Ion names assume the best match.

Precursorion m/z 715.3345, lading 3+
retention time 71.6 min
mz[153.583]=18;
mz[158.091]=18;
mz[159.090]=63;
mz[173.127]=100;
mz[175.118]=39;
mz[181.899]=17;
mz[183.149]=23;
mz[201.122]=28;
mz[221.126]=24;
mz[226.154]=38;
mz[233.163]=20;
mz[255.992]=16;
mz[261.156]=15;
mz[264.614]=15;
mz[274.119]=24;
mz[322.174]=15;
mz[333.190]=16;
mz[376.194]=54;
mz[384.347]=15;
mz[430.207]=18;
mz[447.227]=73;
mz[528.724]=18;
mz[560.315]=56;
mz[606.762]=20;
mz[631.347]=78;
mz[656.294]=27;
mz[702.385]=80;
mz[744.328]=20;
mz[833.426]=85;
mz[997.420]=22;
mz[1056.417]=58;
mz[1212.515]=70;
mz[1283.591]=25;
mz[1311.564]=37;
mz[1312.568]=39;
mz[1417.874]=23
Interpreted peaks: 175.118 y1 +R, 376.194 y4 +GGS, 447.227 y5 +A, 560.315 y6 +I, 631.347 y7 +A, 702.385 y8 +A, 833.426 y9 +M, 1056.417 b8, 528.724 b8++, 1212.515 b10 +VG, 606.762 b10++, 1311.564 b11 +V, 656.294 b11++, 158.091 y1-NH3, 430.207 y5-NH3, 1283.591 a11, 274.119 int MAA, 1312.568 b11 isotope
Interpretation: EYYRGEEEVGVMAAIAGGSR [good, 90%]
Mods: none
Chemical formula: C91H142N26O32S
Theoretical neutral mass: 2143.0004 Da
Mass error: -8.7 ppm
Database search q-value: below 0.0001
Source protein: Pyruvate:ferredoxin oxidoreductase alpha subunit (forA, A0A0K2G835)
Protein positions: 99-118
Species: Nitrospira moscoviensis
Order not fixed by the main ion series: E1-E8, V9-G10, G17-S19

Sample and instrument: The sample was sourced from Nitrospira moscoviensis. Sample details: run type: fraction series; strain: M-1; genome: NZ_CP011801.1; material: cells; medium: NOB mineral salts medium with nitrite; setting: membrane bioreactor, steady state; extract: soluble protein fraction, high pH reversed-phase fractionated; fraction: high pH fraction 8. Protein cleavage by trypsin. Acquired on Q Exactive.